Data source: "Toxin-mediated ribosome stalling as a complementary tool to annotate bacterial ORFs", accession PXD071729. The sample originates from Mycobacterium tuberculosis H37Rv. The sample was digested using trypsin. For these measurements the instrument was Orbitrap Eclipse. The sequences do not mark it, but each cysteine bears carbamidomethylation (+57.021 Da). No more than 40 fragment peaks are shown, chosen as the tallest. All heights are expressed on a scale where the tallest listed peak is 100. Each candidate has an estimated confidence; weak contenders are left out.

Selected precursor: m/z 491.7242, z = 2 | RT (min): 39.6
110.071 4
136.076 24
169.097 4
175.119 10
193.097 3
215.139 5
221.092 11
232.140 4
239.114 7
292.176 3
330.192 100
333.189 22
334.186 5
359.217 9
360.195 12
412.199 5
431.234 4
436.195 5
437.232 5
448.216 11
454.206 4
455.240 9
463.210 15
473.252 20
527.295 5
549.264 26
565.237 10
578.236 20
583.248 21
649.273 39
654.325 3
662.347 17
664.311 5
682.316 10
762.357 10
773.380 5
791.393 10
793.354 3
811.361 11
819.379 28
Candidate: YGLADCAGR
How sure: 99%
Runners-up: nothing close
PTMs: only the fixed ones; Monoisotopic mass: 981.4338 Da; Share of listed intensity explained: 31%; Bond coverage: 7 of 8; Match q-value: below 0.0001; Residues the ladder does not order: C6-A7
Annotated peaks:
110.071 4 none
136.076 24 imm. Y
169.097 4 none
175.119 10 y1
193.097 3 a2
215.139 5 none
221.092 11 b2
232.140 4 y2
239.114 7 none
292.176 3 none
330.192 100 none
333.189 22 none
334.186 5 none
359.217 9 none
360.195 12 none
412.199 5 none
431.234 4 none
436.195 5 none
437.232 5 none
448.216 11 none
454.206 4 none
455.240 9 none
463.210 15 y4
473.252 20 none
527.295 5 none
549.264 26 none
565.237 10 none
578.236 20 y5
583.248 21 none
649.273 39 y6
654.325 3 none
662.347 17 none
664.311 5 none
682.316 10 none
762.357 10 y7
773.380 5 none
791.393 10 none
793.354 3 none
811.361 11 none
819.379 28 y8
Probable co-eluting peptide: HTGGTEVELTDTGR (3+), giving b2 239.114, y3 333.189, y4 448.216, b5 454.206, y5 549.264, b6 583.248, y6 662.347, b7 682.316, y7 791.393, b8 811.361